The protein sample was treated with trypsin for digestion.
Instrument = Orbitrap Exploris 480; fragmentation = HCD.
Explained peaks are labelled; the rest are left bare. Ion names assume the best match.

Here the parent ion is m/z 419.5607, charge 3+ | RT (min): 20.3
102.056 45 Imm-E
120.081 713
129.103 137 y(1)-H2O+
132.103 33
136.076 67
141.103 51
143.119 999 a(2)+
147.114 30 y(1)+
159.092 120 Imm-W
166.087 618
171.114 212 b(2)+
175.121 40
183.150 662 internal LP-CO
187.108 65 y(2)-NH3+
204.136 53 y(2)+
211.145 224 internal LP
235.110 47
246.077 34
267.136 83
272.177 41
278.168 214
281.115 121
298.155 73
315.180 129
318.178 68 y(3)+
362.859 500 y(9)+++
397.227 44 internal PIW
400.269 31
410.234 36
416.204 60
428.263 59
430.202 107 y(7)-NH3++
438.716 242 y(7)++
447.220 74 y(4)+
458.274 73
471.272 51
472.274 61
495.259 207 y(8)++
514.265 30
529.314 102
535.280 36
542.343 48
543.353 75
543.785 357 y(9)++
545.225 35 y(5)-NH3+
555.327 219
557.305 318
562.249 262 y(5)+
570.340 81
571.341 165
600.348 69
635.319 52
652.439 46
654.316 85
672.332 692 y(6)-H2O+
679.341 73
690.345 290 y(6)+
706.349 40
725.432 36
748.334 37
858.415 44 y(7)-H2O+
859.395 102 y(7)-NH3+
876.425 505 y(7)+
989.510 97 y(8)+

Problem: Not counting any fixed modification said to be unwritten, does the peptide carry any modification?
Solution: No, none to report.

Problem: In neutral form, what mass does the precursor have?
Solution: 1255.660 Da, i.e. (m/z − 1.00728) × 3.

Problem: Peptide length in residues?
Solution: 11 residues long.

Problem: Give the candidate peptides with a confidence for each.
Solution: GLPIWKDENGK
Confidence in the match: confident